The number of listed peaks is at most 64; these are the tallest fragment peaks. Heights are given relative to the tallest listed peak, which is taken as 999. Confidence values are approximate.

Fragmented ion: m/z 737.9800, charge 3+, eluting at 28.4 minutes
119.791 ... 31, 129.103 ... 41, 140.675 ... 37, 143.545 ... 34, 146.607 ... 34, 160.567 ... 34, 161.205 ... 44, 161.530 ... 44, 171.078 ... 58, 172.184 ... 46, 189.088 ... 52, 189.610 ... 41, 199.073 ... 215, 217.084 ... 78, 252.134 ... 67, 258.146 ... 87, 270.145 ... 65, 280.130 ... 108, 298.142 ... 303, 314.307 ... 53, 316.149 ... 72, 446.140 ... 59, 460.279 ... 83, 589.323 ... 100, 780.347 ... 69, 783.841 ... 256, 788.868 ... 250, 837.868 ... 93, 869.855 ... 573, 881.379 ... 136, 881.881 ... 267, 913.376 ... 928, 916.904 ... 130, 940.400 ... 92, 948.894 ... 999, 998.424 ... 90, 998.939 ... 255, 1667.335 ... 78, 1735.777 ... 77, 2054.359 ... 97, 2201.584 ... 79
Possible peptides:
- ESVASGDDRAEEDM(+15.99)DEAIEK (0.90)
Precursor mass error: +2.7 ppm
Intensity explained: 68%
Protein: Microtubule-associated protein 1B (MAP1B, P46821)
Residues: 991-1010
Organism: Homo sapiens
Measured neutral mass: 2210.918 Da
Residues the ladder does not order: E1-S2, G6-D7, D8-D15, A17-K20
Assignments: y_4+ at 460.279, y_5+ at 589.323, y_13++ at 783.841, y_15++ at 869.855, y_16++ at 913.376, y_17++ at 948.894, y_18++ at 998.424, b_2+ at 217.084, b_3+ at 316.149, y_1-H2O+ at 129.103, y_2-H2O+ at 258.146, y_16-CH4SO++ at 881.379, b_2-H2O+ at 199.073, b_3-H2O+ at 298.142, a_2+ at 189.088, y_16-CH4SO++ isotope at 881.881

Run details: Sample species: Homo sapiens. The proteins were cleaved with trypsin. The spectra were recorded with HCD fragmentation.